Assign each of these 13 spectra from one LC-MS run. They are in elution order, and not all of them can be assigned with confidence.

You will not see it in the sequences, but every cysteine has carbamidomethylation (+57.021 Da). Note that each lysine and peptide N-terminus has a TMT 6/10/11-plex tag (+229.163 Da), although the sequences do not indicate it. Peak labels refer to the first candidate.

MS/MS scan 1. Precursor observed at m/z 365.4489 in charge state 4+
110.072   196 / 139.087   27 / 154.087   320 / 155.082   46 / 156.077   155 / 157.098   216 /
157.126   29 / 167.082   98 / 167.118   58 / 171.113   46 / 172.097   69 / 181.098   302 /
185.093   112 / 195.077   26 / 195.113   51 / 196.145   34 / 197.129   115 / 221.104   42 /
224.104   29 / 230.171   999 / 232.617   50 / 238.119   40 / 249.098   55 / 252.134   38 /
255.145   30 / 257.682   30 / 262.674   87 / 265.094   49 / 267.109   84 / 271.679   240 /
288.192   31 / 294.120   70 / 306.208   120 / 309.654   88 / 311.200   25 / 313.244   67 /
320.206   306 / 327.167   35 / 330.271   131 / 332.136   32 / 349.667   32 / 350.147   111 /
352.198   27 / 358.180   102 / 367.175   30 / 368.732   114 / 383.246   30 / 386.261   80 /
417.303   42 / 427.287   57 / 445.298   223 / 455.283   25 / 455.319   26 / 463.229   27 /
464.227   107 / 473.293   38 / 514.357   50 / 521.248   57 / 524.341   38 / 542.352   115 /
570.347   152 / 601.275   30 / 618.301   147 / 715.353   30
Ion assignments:
m/z 542.352: b(3) +LQA
m/z 255.145: y(2)-NH3
m/z 524.341: b(3)-H2O
m/z 514.357: a(3)
m/z 230.171: intact tag
Peptide matches:
* LQAPGPT(+79.97)GRPR - 60%
* another sequence or form - 40%

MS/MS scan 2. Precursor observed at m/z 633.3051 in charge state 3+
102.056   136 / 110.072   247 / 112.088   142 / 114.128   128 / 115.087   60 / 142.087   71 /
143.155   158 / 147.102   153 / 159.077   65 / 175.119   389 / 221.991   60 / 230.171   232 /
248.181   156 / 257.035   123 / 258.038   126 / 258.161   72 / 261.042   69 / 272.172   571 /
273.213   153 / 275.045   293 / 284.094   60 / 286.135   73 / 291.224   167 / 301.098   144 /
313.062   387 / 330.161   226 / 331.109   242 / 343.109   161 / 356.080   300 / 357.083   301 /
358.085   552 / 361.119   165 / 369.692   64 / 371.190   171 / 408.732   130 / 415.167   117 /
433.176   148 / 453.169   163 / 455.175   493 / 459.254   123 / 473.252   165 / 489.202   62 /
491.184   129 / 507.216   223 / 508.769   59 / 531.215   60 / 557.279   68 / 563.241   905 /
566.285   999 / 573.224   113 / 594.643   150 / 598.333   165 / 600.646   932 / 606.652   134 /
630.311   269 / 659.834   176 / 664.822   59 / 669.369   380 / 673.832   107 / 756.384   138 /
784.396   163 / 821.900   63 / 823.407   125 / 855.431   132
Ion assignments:
m/z 175.119: y(1) +R
m/z 272.172: y(2) +P
m/z 258.161: b(2)²⁺ +ER
m/z 473.252: b(7)²⁺
m/z 508.769: b(8)²⁺ +A
m/z 566.285: b(9)²⁺ +D
m/z 630.311: b(11)²⁺ +AG
m/z 673.832: b(12)²⁺ +S
m/z 598.333: y(6)-H3PO4
m/z 669.369: y(7)-H3PO4
m/z 784.396: y(8)-H3PO4
m/z 433.176: y(8)-NH3²⁺
m/z 855.431: y(9)-H3PO4
m/z 756.384: b(5)-NH3
m/z 557.279: b(9)-H2O²⁺
m/z 664.822: b(12)-H2O²⁺
m/z 600.646: precursor-H3PO4³⁺
m/z 102.056: imm E
m/z 112.088: imm R-NH3
m/z 230.171: intact tag
Peptide matches:
* ERNSGATADAGSIS(+79.97)PR - 90%
* ERNSGATADAGS(+79.97)ISPR - 10%
The peaks do not settle the modification site.
Mods: phosphorylation on S14 | Monoisotopic mass: 1896.8894 Da | Intensity explained: 40% | Bonds covered: 8 of 15 | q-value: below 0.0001

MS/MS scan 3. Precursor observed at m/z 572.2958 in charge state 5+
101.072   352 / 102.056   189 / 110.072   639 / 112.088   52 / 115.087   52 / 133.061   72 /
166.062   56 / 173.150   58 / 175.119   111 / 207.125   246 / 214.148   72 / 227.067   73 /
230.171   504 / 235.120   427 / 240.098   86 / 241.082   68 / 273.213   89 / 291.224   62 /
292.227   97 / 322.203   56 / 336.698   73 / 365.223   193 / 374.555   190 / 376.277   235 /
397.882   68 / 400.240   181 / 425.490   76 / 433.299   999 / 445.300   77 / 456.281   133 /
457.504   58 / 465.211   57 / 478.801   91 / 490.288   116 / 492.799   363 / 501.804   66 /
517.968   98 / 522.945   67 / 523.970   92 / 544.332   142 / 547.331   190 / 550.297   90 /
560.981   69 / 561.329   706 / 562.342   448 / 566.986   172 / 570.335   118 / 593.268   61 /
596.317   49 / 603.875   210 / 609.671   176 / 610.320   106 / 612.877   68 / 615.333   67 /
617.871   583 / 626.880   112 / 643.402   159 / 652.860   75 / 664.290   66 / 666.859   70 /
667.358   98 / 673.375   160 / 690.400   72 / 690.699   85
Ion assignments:
m/z 376.277: y(1) +K
m/z 433.299: y(2) +G
m/z 562.342: y(3) +E
m/z 690.400: y(4) +Q
m/z 610.320: b(7)²⁺
m/z 666.859: b(8)²⁺ +I
m/z 522.945: b(10)³⁺ +PH
m/z 544.332: y(3)-H2O
m/z 673.375: y(4)-NH3
m/z 336.698: y(4)-H2O²⁺
m/z 492.799: b(6)-H3PO4²⁺
m/z 561.329: b(7)-H3PO4²⁺
m/z 617.871: b(8)-H3PO4²⁺
m/z 273.213: a(1)
m/z 207.125: int. PH-CO
m/z 235.120: int. PH
m/z 465.211: int. PHTE
m/z 593.268: int. PHTEQ
m/z 101.072: imm Q
m/z 102.056: imm E
m/z 110.072: imm H
m/z 230.171: intact tag
m/z 667.358: b(8)²⁺ iso1
Peptide matches:
* AAGS(+79.97)KEHIPHTEQQDQEGK - 90%
Mods: phosphorylation on S4 | Monoisotopic mass: 2856.4376 Da | Intensity explained: 62% | Bonds covered: 7 of 18

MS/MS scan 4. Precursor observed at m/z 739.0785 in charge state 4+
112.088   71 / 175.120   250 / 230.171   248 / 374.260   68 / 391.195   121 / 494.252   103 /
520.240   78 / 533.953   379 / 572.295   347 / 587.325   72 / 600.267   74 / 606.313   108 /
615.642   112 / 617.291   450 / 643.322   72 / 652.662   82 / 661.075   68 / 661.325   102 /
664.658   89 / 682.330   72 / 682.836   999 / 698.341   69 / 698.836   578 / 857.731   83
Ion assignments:
m/z 175.120: y(1) +R
m/z 391.195: y(3) +SE
m/z 520.240: y(4) +E
m/z 617.291: y(5) +P
m/z 587.325: b(3) +ELD
m/z 494.252: b(6)²⁺ +RED
m/z 600.267: y(5)-NH3
m/z 112.088: imm R-NH3
m/z 230.171: intact tag
Peptide matches:
* ELDREDKASDDEM(+15.99)M(+15.99)T(+79.97)PESER - 60%
* ELDREDKAS(+79.97)DDEM(+15.99)M(+15.99)TPESER - 30%
The peaks do not settle the modification site.

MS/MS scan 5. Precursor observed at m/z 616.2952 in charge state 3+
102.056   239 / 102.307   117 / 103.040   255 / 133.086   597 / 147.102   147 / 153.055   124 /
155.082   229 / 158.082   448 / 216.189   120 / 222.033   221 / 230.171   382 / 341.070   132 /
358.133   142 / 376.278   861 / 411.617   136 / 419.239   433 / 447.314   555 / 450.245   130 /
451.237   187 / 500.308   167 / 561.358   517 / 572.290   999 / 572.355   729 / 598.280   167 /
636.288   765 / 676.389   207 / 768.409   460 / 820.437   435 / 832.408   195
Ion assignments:
m/z 376.278: y(1) +K
m/z 447.314: y(2) +A
m/z 561.358: y(3) +N
m/z 676.389: y(4) +D
m/z 820.437: y(6) +GS
m/z 636.288: b(4)
m/z 450.245: y(7)-H2O²⁺
m/z 572.290: b(4)-CH4SO
m/z 832.408: b(6)-H3PO4
m/z 230.171: intact tag
Peptide matches:
* SGM(+15.99)DLT(+79.97)PGSDNAK - 95%
Mods: oxidation on M3 and phosphorylation on T6 | Monoisotopic mass: 1845.8585 Da | Intensity explained: 50% | Bonds covered: 6 of 12 | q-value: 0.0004

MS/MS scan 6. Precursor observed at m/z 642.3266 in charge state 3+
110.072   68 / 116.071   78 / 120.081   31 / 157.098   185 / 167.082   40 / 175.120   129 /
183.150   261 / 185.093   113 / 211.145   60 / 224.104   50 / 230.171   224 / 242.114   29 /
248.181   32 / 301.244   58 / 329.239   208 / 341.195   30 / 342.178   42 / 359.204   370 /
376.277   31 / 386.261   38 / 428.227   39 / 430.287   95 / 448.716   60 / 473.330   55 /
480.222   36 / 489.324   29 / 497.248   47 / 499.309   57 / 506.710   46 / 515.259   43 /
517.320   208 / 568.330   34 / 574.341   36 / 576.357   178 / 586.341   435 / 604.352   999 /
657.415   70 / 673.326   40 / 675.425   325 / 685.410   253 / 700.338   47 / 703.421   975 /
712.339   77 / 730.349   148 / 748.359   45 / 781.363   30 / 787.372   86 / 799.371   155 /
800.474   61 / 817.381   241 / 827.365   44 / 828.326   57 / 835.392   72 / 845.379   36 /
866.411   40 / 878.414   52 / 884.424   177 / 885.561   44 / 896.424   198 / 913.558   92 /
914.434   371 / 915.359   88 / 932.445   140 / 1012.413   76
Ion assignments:
m/z 175.120: y(1) +R
m/z 359.204: y(3) +PS
m/z 828.326: y(8)
m/z 915.359: y(9) +S
m/z 1012.413: y(10) +P
m/z 506.710: y(10)²⁺
m/z 329.239: b(1) +V
m/z 430.287: b(2) +T
m/z 517.320: b(3) +S
m/z 604.352: b(4) +S
m/z 703.421: b(5) +V
m/z 800.474: b(6) +P
m/z 913.558: b(7) +L
m/z 341.195: y(3)-H2O
m/z 342.178: y(3)-NH3
m/z 428.227: y(4)-H3PO4
m/z 515.259: y(5)-H3PO4
m/z 673.326: y(7)-H3PO4
m/z 730.349: y(8)-H3PO4
m/z 817.381: y(9)-H3PO4
m/z 914.434: y(10)-H3PO4
m/z 499.309: b(3)-H2O
m/z 586.341: b(4)-H2O
m/z 685.410: b(5)-H2O
m/z 301.244: a(1)
m/z 489.324: a(3)
m/z 576.357: a(4)
m/z 675.425: a(5)
m/z 885.561: a(7)
m/z 157.098: int. PS-CO
m/z 167.082: int. PS-H2O
m/z 183.150: int. PL-CO
m/z 185.093: int. PS
m/z 211.145: int. PL
m/z 224.104: int. PSG-H2O
m/z 242.114: int. PSG
m/z 230.171: intact tag
Peptide matches:
* VTSSVPLPSGGTSS(+79.97)PSR - 90%
* VTSSVPLPSGGTS(+79.97)SPSR - 5%
The peaks do not settle the modification site.
Mods: phosphorylation on S14 | Monoisotopic mass: 1923.9506 Da | Intensity explained: 79% | Bonds covered: 11 of 16

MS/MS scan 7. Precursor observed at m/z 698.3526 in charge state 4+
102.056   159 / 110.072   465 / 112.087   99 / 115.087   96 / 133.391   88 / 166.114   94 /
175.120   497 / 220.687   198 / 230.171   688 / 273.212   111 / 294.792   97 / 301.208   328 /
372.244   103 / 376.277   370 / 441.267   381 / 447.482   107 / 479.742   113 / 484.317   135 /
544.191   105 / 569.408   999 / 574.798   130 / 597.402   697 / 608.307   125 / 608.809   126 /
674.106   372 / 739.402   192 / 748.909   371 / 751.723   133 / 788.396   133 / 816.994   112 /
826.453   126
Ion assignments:
m/z 175.120: y(1) +R
m/z 166.114: y(2)²⁺ +R
m/z 479.742: y(9)²⁺
m/z 608.307: y(12)²⁺ +VGT
m/z 301.208: b(1) +A
m/z 372.244: b(2) +A
m/z 788.396: b(13)²⁺
m/z 441.267: b(3)-H3PO4
m/z 739.402: b(13)-H3PO4²⁺
m/z 273.212: a(1)
m/z 102.056: imm E
m/z 112.087: imm R-NH3
m/z 230.171: intact tag
m/z 608.809: y(12)²⁺ iso1
Peptide matches:
* AAS(+79.97)PVRGAQLAEDVGTPTGGGEERR - 90%
Mods: phosphorylation on S3 | Monoisotopic mass: 2789.3660 Da | Intensity explained: 41% | Bonds covered: 6 of 24 | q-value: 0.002

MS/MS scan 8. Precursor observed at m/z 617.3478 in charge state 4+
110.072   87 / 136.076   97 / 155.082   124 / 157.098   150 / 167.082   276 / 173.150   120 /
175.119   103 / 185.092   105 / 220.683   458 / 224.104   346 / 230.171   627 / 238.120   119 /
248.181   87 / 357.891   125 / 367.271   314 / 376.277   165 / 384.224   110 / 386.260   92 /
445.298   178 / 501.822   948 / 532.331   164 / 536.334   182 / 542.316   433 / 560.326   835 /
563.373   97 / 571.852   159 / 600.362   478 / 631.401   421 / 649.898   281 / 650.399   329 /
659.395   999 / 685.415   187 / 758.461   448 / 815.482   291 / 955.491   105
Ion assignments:
m/z 376.277: y(1) +K
m/z 367.271: y(2)²⁺ +K
m/z 501.822: y(5)²⁺ +PGD
m/z 386.260: b(2) +GV
m/z 560.326: b(4) +SS
m/z 659.395: b(5) +V
m/z 758.461: b(6) +V
m/z 815.482: b(7) +G
m/z 536.334: y(6)-H3PO4²⁺
m/z 571.852: y(7)-H3PO4²⁺
m/z 600.362: y(8)-H3PO4²⁺
m/z 649.898: y(9)-H3PO4²⁺
m/z 685.415: y(10)-H3PO4²⁺
m/z 542.316: b(4)-H2O
m/z 445.298: a(3)
m/z 532.331: a(4)
m/z 631.401: a(5)
m/z 155.082: int. GP
m/z 157.098: int. VG
m/z 167.082: int. PS-H2O
m/z 185.092: int. PS
m/z 230.171: intact tag
m/z 650.399: y(9)-H3PO4²⁺ iso1
Peptide matches:
* GVSSVVGPSAVGAS(+79.97)PGDKK - 99%
Mods: phosphorylation on S14 | Monoisotopic mass: 2465.3499 Da | Intensity explained: 82% | Bonds covered: 8 of 18

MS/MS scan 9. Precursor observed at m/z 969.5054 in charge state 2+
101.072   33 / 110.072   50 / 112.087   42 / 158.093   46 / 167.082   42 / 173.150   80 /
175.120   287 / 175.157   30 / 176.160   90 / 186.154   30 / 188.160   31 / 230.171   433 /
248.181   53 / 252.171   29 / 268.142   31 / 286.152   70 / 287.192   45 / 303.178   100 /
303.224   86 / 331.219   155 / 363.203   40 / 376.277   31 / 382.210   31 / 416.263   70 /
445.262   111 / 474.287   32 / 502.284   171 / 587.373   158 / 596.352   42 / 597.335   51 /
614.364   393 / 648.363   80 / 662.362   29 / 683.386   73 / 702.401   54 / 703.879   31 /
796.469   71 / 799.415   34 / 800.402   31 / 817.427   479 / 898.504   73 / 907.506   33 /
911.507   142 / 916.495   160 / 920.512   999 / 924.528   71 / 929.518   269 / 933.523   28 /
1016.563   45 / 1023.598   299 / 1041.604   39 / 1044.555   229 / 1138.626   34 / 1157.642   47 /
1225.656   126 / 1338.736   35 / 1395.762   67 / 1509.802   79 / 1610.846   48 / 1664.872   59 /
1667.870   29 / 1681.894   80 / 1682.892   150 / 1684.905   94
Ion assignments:
m/z 175.120: y(1) +R
m/z 303.178: y(2) +Q
m/z 416.263: y(3) +L
m/z 614.364: y(5) +PT
m/z 331.219: b(1) +T
m/z 445.262: b(2) +N
m/z 502.284: b(3) +G
m/z 702.401: b(5) +IS
m/z 817.427: b(6) +D
m/z 916.495: b(7) +V
m/z 1044.555: b(8) +Q
m/z 1157.642: b(9) +I
m/z 158.093: y(1)-NH3
m/z 286.152: y(2)-NH3
m/z 596.352: y(5)-H2O
m/z 597.335: y(5)-NH3
m/z 683.386: y(6)-H3PO4
m/z 796.469: y(7)-H3PO4
m/z 924.528: y(8)-H3PO4
m/z 1023.598: y(9)-H3PO4
m/z 1138.626: y(10)-H3PO4
m/z 1225.656: y(11)-H3PO4
m/z 1338.736: y(12)-H3PO4
m/z 1395.762: y(13)-H3PO4
m/z 1509.802: y(14)-H3PO4
m/z 799.415: b(6)-H2O
m/z 800.402: b(6)-NH3
m/z 303.224: a(1)
m/z 474.287: a(3)
m/z 1016.563: a(8)
m/z 920.512: precursor-H3PO4²⁺
m/z 101.072: imm Q
m/z 112.087: imm R-NH3
m/z 230.171: intact tag
Peptide matches:
* TNGISDVQIS(+79.97)PTLQR - 99%
Mods: phosphorylation on S10 | Monoisotopic mass: 1936.9822 Da | Intensity explained: 72% | Bonds covered: 12 of 14 | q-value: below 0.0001

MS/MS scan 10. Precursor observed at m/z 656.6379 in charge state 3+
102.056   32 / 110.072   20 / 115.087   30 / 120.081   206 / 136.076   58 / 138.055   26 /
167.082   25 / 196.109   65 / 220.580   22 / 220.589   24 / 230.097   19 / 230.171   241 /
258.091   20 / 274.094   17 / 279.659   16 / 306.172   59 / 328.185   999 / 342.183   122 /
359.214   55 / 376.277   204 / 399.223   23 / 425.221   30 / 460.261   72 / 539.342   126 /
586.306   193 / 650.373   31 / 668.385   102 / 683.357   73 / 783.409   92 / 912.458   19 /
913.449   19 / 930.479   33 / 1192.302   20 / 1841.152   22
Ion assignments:
m/z 376.277: y(1) +K
m/z 539.342: y(2) +Y
m/z 668.385: y(3) +E
m/z 783.409: y(4) +D
m/z 930.479: y(5) +F
m/z 359.214: b(1) +E
m/z 460.261: b(2) +T
m/z 650.373: y(3)-H2O
m/z 913.449: y(5)-NH3
m/z 586.306: b(4)-H3PO4
m/z 683.357: b(5)-H3PO4
m/z 230.097: int. PC-CO
m/z 258.091: int. PC
m/z 102.056: imm E
m/z 120.081: imm F
m/z 136.076: imm Y
m/z 230.171: intact tag
Peptide matches:
* ETGS(+79.97)PPCFDEYK - 99%
Mods: phosphorylation on S4 | Monoisotopic mass: 1966.8789 Da | Intensity explained: 51% | Bonds covered: 7 of 11 | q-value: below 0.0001

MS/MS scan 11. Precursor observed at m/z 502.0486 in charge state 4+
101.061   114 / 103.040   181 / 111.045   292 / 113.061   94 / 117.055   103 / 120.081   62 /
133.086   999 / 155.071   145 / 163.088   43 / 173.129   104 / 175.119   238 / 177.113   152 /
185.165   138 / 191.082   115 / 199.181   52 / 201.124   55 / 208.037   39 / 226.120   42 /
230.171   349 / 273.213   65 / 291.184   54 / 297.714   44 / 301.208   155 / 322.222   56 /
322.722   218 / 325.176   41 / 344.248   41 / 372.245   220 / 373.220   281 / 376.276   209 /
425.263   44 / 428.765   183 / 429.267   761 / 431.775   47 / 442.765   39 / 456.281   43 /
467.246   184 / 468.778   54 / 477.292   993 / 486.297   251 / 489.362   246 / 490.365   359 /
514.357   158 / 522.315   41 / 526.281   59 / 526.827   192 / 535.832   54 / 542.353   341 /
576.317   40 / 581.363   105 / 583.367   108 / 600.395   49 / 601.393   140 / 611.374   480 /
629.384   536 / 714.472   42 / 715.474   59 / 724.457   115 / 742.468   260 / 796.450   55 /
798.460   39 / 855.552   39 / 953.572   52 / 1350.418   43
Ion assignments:
m/z 175.119: y(1) +R
m/z 373.220: y(3) +PT
m/z 526.281: y(7)²⁺
m/z 301.208: b(1) +A
m/z 372.245: b(2) +A
m/z 429.267: b(3) +G
m/z 542.353: b(4) +I
m/z 629.384: b(5) +S
m/z 742.468: b(6) +L
m/z 855.552: b(7) +I
m/z 428.765: y(6)-H3PO4²⁺
m/z 953.572: y(7)-H3PO4
m/z 477.292: y(7)-H3PO4²⁺
m/z 526.827: y(8)-H3PO4²⁺
m/z 583.367: y(9)-H3PO4²⁺
m/z 611.374: b(5)-H2O
m/z 724.457: b(6)-H2O
m/z 273.213: a(1)
m/z 344.248: a(2)
m/z 514.357: a(4)
m/z 601.393: a(5)
m/z 714.472: a(6)
m/z 173.129: int. IS-CO
m/z 201.124: int. IS
m/z 230.171: intact tag
Peptide matches:
* AAGISLIVPGKS(+79.97)PTR - 98%
Mods: phosphorylation on S12 | Monoisotopic mass: 2004.1539 Da | Intensity explained: 55% | Bonds covered: 10 of 14 | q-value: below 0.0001

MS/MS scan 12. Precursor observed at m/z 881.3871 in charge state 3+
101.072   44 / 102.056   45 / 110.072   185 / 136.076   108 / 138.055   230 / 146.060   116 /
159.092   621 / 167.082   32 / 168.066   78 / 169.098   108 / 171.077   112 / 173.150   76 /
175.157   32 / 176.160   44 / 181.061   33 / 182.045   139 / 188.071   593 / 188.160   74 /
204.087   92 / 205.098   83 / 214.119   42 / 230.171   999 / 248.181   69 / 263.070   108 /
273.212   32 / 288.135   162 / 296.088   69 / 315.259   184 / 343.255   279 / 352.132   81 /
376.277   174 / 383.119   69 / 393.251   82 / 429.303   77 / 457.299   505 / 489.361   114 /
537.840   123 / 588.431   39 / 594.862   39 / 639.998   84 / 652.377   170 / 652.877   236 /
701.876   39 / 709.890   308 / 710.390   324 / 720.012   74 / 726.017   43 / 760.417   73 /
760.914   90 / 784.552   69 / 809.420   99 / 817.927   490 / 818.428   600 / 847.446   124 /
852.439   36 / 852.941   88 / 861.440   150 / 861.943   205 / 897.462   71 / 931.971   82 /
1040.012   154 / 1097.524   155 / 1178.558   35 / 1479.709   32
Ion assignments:
m/z 205.098: y(1) +W
m/z 352.132: y(2) +M(+15.99)
m/z 343.255: b(1) +L
m/z 457.299: b(2) +N
m/z 537.840: b(5)²⁺ +PYK
m/z 594.862: b(6)²⁺ +N
m/z 652.377: b(7)²⁺ +D
m/z 709.890: b(8)²⁺ +D
m/z 760.417: b(9)²⁺ +T
m/z 817.927: b(10)²⁺ +D
m/z 861.440: b(11)²⁺ +S
m/z 288.135: y(2)-CH4SO
m/z 809.420: b(10)-NH3²⁺
m/z 852.439: b(11)-H2O²⁺
m/z 315.259: a(1)
m/z 429.303: a(2)
m/z 136.076: imm Y
m/z 159.092: imm W
m/z 230.171: intact tag
m/z 652.877: b(7)²⁺ iso1
m/z 710.390: b(8)²⁺ iso1
m/z 760.914: b(9)²⁺ iso1
m/z 818.428: b(10)²⁺ iso1
m/z 861.943: b(11)²⁺ iso1
Peptide matches:
* LNPYKNDDTDSAS(+79.97)TDDM(+15.99)W - 45%
* LNPYKNDDTDS(+79.97)ASTDDM(+15.99)W - 25%
* LNPYKNDDTDSAST(+79.97)DDM(+15.99)W - 25%
The peaks do not settle the modification site.

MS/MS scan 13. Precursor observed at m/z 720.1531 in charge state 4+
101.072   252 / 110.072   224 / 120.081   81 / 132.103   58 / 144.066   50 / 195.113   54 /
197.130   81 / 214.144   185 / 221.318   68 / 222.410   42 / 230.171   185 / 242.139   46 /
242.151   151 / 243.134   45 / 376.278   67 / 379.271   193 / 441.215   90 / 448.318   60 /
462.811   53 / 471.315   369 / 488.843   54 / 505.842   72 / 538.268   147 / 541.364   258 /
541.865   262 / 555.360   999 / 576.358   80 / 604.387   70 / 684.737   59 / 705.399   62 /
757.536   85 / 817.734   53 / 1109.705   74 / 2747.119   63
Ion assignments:
m/z 132.103: y(1) +I
m/z 757.536: b(3) +GIK
m/z 379.271: b(3)²⁺
m/z 471.315: b(5)²⁺ +PS
m/z 1109.705: b(7) +PA
m/z 555.360: b(7)²⁺
m/z 242.151: y(2)-H2O
m/z 243.134: y(2)-NH3
m/z 195.113: int. PP
m/z 101.072: imm Q
m/z 110.072: imm H
m/z 230.171: intact tag
Peptide matches:
* GIKPSPAPPPYT(+79.97)PPTHVLQTQI - 25%
* GIKPSPAPPPY(+79.97)TPPTHVLQTQI - 20%
* GIKPSPAPPPYTPPT(+79.97)HVLQTQI - 10%
* another sequence or form - 45%
The peaks do not settle the modification site.

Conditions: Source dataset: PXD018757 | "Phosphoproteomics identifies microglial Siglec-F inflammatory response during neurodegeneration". The sample derives from Mus musculus. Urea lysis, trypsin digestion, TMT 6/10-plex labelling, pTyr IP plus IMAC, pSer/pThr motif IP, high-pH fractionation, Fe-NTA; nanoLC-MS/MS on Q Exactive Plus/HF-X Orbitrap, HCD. The sample: method: TMT labelled, phosphopeptide enrichment, LC-MS/MS. Digest: trypsin. Fragmented by HCD.